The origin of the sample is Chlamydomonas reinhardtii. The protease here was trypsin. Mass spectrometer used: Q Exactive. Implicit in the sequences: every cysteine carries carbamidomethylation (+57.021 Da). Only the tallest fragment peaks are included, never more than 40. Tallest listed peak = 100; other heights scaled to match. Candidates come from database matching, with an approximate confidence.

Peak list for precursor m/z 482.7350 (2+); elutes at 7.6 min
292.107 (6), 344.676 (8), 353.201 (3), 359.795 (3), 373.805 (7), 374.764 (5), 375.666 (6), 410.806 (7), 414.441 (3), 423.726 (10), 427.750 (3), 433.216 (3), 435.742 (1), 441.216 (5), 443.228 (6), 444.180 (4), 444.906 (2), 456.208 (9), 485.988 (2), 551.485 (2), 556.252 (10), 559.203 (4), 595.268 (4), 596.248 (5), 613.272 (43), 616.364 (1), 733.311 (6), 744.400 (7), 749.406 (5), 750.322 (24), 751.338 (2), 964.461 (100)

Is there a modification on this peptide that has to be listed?
Negative.

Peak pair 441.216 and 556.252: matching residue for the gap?
Gap 115.036: aspartate (D), residue mass 115.027.

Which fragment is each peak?
375.666	y6^2+
441.216	y3
556.252	y4
595.268	y5-H2O
596.248	y5-NH3
613.272	y5
733.311	y6-NH3
750.322	y6
964.461	prec

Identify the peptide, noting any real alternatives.
TLHGDHER - very high

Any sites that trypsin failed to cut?
No, none.

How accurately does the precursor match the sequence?
The mass error is +3.3 ppm, as the calculated m/z is 482.7334.

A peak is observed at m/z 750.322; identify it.
m/z 750.322, ion y6, the last 6 residues (HGDHER), charge 1+.